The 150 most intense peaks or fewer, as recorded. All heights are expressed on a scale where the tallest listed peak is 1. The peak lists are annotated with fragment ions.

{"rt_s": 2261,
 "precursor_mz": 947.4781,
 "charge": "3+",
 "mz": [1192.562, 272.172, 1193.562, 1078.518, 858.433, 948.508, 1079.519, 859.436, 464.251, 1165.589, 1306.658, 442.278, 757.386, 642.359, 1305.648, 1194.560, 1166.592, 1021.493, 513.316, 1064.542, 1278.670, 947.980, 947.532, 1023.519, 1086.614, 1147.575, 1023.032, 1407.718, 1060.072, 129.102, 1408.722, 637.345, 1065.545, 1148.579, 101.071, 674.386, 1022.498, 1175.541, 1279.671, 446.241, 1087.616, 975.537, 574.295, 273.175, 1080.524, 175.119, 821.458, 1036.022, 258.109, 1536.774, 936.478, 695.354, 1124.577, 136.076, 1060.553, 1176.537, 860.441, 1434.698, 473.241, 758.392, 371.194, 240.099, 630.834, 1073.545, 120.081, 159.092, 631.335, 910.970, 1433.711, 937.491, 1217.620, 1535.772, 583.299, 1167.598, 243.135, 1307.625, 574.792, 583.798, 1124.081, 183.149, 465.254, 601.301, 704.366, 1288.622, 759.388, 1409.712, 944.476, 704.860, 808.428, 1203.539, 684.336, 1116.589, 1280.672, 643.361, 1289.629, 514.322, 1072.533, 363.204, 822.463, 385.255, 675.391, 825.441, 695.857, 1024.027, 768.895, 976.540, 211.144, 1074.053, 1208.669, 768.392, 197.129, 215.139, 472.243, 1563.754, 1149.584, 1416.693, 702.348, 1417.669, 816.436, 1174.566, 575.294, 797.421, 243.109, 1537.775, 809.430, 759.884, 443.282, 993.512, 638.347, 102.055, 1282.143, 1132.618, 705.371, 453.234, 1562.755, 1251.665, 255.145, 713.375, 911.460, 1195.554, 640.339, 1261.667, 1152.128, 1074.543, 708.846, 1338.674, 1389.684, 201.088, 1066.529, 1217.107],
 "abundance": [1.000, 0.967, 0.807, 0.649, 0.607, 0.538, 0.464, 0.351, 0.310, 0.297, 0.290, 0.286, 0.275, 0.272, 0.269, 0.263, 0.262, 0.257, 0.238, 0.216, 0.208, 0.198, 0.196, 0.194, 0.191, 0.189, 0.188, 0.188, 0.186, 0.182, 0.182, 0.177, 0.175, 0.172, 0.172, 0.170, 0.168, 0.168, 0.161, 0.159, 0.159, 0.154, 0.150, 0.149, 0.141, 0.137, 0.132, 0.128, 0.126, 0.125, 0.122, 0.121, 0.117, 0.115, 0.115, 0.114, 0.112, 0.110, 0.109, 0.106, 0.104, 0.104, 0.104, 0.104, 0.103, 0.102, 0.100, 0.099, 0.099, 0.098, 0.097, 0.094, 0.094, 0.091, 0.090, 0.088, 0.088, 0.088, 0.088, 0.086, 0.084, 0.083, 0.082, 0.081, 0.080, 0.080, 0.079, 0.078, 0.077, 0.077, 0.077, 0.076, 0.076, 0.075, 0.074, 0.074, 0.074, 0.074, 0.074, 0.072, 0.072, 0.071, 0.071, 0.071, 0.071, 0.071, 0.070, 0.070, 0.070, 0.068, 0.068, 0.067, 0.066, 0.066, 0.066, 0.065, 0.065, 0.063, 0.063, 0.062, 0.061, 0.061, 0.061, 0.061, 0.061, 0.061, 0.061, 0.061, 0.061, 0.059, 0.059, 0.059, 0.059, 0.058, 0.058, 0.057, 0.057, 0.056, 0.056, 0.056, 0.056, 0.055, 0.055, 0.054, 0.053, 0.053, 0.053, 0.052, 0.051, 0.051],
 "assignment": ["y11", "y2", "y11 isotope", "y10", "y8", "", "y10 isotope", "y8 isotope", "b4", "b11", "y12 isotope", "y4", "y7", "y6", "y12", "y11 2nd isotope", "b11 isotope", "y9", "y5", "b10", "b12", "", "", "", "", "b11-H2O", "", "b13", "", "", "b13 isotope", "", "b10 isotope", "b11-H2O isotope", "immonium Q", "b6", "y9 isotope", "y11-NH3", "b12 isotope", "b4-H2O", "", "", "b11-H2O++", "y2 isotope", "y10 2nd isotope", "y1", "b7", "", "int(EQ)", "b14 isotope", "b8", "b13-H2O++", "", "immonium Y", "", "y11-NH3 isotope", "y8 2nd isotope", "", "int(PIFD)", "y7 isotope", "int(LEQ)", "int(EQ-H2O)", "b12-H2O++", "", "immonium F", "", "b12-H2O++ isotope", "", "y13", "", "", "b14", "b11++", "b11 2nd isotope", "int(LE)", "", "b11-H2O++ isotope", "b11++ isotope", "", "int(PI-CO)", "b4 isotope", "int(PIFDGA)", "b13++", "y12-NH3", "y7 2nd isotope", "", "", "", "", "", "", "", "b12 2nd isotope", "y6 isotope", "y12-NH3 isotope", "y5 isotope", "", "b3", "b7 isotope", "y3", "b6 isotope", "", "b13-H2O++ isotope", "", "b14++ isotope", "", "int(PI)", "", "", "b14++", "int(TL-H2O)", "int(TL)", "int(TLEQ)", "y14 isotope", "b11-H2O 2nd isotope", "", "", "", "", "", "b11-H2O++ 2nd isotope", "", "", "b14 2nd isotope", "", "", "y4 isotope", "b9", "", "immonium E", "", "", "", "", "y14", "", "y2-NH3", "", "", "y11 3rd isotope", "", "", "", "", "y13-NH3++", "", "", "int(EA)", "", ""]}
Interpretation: KYATPIFDGATLEQINGYTDEAGIPR (high, 99%)
Modifications: none | Bonds covered: 22 of 25 | Source protein: DNA-directed RNA polymerase subunit beta (rpoB, F0RA30) | Stretches of unproven order: K1-A3, P5-I6

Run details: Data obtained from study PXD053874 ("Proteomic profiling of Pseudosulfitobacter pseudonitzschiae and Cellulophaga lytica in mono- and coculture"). The study's record names Cellulophaga lytica and Pseudosulfitobacter pseudonitzschiae. Experimental condition: material: cells from agar colonies; medium: RMAR agar (1.2% agar). Proteolysis was carried out with trypsin. How were the spectra acquired? On Orbitrap Exploris 480, using HCD.